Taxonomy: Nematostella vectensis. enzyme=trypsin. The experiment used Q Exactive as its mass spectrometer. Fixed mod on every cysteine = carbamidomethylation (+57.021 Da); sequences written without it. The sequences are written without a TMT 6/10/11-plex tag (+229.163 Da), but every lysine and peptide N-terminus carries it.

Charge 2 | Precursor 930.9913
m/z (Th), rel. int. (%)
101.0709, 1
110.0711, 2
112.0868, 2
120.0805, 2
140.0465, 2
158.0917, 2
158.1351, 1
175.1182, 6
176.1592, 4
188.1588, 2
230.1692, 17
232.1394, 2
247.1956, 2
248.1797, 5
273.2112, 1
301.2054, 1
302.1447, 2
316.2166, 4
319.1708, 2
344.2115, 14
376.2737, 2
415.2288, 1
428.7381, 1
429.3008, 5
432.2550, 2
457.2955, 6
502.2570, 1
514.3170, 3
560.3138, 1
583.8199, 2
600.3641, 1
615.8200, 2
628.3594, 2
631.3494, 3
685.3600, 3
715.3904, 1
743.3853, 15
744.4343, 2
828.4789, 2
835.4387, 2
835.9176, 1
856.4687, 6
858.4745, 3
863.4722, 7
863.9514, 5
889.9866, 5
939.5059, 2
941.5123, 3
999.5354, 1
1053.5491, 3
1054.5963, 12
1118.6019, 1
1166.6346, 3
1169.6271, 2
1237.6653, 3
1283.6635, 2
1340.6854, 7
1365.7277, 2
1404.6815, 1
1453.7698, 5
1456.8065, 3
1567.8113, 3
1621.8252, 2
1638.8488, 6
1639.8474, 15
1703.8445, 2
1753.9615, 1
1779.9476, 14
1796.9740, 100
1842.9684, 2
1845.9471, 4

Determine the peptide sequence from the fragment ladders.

With m/z 930.9913 and charge 2+, the precursor has a neutral mass of 1859.968 Da.

The y ions, taken from the C-terminus, build up from water plus a proton (19.018):
y1 175.1182: +156.1004 = R
y2 232.1394: +57.0212 = G
y3 319.1708: +87.0314 = S
y4 432.2550: +113.0842 = L/I
y5 560.3138: +128.0588 = Q
y6 631.3494: +71.0356 = A
y7 744.4343: +113.0849 = L/I
y8 858.4745: +114.0402 = N
y10 1118.6019: +260.1274 = a gap that may be L/I + M(+15.99), or P + Y (this step gives no order)
y(n) 1404.6815: +286.0796 = an unassigned stretch
Delta mass, final y ion to intact peptide (MH+): 456.29 = a gap that may be A + R, or L/I + N, or Q + V, after taking off the terminal +229.16 (this step gives no order)

b series | from N-terminus | start H+ (1.007):
b1 344.2115: +343.2042 = N with the terminal +229.16
b2 457.2955: +113.0840 = L/I
b3 514.3170: +57.0215 = G
b4 628.3594: +114.0424 = N
b5 743.3853: +115.0259 = D
b6 856.4687: +113.0834 = L/I

Across the two ladders, b 856.4687 to the complement of y 858.4745: 147.04 = M(+15.99)

Record: peptide NLGNDLM(+15.99)NLAQLSGR, matched; mass 1859.973 Da, calculated. Telling L from I takes more than these masses.

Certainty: near certain, 99%
Identified fragments:
y1	175.1182
y2	232.1394
y3	319.1708
y4	432.2550
y5	560.3138
y6	631.3494
y7	744.4343
y8	858.4745
y10	1118.6019
y13	1404.6815
b1	344.2115
b2	457.2955
b3	514.3170
b4	628.3594
b5	743.3853
b6	856.4687
y1-NH3	158.0917
y3-NH3	302.1447
y4-NH3	415.2288
y9-CH4SO	941.5123
y10-CH4SO	1054.5963
y11-CH4SO	1169.6271
y13-CH4SO	1340.6854
y14-CH4SO	1453.7698
b7-CH4SO	939.5059
b8-CH4SO	1053.5491
b9-CH4SO	1166.6346
b10-CH4SO	1237.6653
b10-H2O	1283.6635
b11-CH4SO	1365.7277
a1	316.2166
a2	429.3008
a4	600.3641
a5	715.3904
a6	828.4789
imm Q	101.0709
imm R-NH3	112.0868
whole tag	230.1692